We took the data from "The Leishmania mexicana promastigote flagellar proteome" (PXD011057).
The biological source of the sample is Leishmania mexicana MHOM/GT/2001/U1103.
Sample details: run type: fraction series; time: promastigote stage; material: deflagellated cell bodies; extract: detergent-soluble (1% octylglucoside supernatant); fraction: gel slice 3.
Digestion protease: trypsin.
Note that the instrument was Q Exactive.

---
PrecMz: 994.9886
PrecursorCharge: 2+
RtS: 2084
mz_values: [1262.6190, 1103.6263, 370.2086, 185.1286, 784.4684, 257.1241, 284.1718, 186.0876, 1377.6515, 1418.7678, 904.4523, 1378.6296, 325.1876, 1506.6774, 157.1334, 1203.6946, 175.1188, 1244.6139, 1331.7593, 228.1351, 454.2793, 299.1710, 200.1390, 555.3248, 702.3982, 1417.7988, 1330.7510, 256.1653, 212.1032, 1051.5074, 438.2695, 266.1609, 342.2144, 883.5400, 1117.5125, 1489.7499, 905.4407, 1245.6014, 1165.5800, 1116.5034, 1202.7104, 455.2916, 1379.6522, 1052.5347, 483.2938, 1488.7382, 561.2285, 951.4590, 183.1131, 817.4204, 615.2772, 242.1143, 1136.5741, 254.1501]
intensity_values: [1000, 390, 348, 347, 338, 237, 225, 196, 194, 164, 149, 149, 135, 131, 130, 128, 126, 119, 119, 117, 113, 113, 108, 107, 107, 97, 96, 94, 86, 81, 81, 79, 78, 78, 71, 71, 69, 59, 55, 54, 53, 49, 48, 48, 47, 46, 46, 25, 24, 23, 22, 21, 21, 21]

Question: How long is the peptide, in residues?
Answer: It has 18 residues.

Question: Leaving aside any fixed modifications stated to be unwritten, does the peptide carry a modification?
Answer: Modifications to report: none.

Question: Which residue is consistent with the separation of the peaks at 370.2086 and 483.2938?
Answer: It works out to 113.0852, which fits leucine or isoleucine (L/I) (residue mass 113.0841).

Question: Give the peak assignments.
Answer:
m/z 157.13: a2
m/z 185.13: b2
m/z 186.09: internal AN
m/z 200.14: internal NL-CO
m/z 212.10: internal PN
m/z 228.14: internal NL
m/z 256.17: b3
m/z 257.12: internal AAN
m/z 266.16: y2-H2O
m/z 284.17: y2
m/z 299.17: internal ANL
m/z 342.21: a4
m/z 370.21: b4
m/z 454.28: y4
m/z 483.29: b5
m/z 555.32: y5
m/z 561.23: internal PNFSD
m/z 702.40: y6
m/z 817.42: y7
m/z 904.45: y8
m/z 1244.61: y11-H2O
m/z 1245.60: y11-NH3
m/z 1262.62: y11
m/z 1377.65: y12
m/z 1506.68: y13

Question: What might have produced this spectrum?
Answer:
- IAANLEDPNFSDFTGLHK (almost certain)